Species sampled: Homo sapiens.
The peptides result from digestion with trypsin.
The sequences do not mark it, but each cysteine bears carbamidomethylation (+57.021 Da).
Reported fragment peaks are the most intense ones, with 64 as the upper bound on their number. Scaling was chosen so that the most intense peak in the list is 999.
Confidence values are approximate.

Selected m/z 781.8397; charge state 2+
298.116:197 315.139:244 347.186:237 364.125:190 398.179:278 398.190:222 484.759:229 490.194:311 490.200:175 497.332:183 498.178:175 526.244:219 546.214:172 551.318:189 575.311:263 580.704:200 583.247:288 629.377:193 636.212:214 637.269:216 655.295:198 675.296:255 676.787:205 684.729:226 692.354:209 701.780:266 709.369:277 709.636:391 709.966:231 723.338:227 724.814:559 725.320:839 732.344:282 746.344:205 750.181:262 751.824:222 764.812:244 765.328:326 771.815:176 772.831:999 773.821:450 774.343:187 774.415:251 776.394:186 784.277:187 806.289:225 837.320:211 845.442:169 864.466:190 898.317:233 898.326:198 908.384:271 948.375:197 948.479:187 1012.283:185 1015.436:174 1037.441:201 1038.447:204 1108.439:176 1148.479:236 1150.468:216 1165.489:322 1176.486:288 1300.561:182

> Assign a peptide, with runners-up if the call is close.
- NPWQEY(ph)NYLQK	highly likely

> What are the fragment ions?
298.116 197 none
315.139 244 none
347.186 237 none
364.125 190 none
398.179 278 b3
398.190 222 none
484.759 229 none
490.194 311 none
490.200 175 none
497.332 183 none
498.178 175 none
526.244 219 b4
546.214 172 none
551.318 189 y4
575.311 263 none
580.704 200 none
583.247 288 y8++
629.377 193 none
636.212 214 none
637.269 216 b5-H2O
655.295 198 b5
675.296 255 none
676.787 205 none
684.729 226 none
692.354 209 none
701.780 266 none
709.369 277 none
709.636 391 none
709.966 231 none
723.338 227 none
724.814 559 y10++
725.320 839 y10++ iso1
732.344 282 none
746.344 205 none
750.181 262 none
751.824 222 none
764.812 244 none
765.328 326 none
771.815 176 none
772.831 999 precursor-H2O++
773.821 450 none
774.343 187 none
774.415 251 none
776.394 186 none
784.277 187 none
806.289 225 none
837.320 211 none
845.442 169 none
864.466 190 none
898.317 233 b6
898.326 198 none
908.384 271 y6
948.375 197 none
948.479 187 none
1012.283 185 none
1015.436 174 none
1037.441 201 y7
1038.447 204 y7 iso1
1108.439 176 none
1148.479 236 y8-NH3
1150.468 216 none
1165.489 322 y8
1176.486 288 none
1300.561 182 none

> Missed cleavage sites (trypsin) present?
Missed cleavages: none.

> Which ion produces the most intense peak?
The identity of the m/z 772.831 peak is precursor-H2O++: the whole peptide after loss of water.

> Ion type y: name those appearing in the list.
y4, y6, y7, y8 and y10.